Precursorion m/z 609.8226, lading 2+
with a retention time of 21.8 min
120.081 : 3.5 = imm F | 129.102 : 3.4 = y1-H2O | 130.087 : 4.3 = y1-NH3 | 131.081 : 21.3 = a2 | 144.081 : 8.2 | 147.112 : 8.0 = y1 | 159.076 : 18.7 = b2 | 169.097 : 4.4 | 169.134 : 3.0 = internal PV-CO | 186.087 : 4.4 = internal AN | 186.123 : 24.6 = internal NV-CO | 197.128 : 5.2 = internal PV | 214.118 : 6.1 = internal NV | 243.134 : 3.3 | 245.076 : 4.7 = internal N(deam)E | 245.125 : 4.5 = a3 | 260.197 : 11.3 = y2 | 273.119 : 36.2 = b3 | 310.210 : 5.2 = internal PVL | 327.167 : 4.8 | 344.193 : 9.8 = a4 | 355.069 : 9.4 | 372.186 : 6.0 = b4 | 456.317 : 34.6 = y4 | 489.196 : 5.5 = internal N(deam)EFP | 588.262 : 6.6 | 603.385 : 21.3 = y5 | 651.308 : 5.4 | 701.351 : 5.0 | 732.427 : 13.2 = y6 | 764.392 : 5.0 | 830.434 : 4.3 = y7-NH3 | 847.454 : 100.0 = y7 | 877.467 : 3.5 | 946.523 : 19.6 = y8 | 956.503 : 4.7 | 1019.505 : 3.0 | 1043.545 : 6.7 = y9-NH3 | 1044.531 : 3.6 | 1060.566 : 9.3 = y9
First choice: SANVN(deam)EFPVLK - firm
Monoisotopic mass: 1217.6292 Da
Mass error: +1.2 ppm
Backbone bonds with an ion: 8 of 10
Protein match: Exportin-2 (CSE1L, P55060)
Residues: 471-481
Species: Homo sapiens
Order taken from the database: S1-A2, P8-V9

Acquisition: Organism: Homo sapiens. Experimental condition: run type: fraction series; strain: HEK293; material: cells; fraction: 06. Proteins were digested with trypsin. Which fragmentation method? HCD.